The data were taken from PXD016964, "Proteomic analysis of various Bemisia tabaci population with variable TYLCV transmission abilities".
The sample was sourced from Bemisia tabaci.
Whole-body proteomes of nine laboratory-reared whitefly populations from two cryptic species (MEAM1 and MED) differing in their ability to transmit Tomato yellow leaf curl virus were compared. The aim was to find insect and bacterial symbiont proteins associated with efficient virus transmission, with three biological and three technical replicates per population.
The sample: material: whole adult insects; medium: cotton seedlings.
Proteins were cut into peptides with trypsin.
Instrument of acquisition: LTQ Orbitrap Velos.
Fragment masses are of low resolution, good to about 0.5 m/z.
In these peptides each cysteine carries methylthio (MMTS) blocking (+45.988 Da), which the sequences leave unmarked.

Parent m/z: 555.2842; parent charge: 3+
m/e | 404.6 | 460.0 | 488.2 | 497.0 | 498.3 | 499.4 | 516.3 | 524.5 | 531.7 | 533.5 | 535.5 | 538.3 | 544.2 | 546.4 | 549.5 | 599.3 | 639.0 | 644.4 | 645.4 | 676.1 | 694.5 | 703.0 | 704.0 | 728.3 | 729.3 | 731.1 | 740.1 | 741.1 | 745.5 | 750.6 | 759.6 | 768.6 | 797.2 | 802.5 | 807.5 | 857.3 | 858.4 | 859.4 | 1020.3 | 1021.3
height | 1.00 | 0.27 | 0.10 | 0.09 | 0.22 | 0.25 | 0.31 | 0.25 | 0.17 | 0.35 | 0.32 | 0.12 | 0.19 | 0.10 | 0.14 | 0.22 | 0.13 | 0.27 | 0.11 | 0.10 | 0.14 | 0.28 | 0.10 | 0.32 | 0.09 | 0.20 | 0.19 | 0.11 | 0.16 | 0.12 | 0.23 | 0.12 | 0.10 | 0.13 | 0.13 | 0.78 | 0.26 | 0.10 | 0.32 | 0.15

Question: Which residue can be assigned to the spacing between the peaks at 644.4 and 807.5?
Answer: The two peaks differ by 163.1; this matches tyrosine (Y), residue mass 163.1.

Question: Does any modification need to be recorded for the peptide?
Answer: No modifications to list.

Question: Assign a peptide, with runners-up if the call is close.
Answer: ANQREEEYKQQIK
Conf.: very high
Lower-ranked matches: none

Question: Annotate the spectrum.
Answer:
y6^2+	404.6
y4-H2O	498.3
y4	516.3
y8-H2O^2+	524.5
y8^2+	533.5
prec-H2O^3+	549.5
b5	599.3
b10^2+	639.0
y5	644.4
y5 isotope	645.4
y10^2+	676.1
b11^2+	703.0
b6	728.3
b6 isotope	729.3
y11^2+	740.1
b12-H2O^2+	750.6
b12^2+	759.6
y12^2+	797.2
y6	807.5
b7	857.3
b7 isotope	858.4
b8	1020.3
b8 isotope	1021.3

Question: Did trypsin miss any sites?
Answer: 2 missed, following R4 and K9.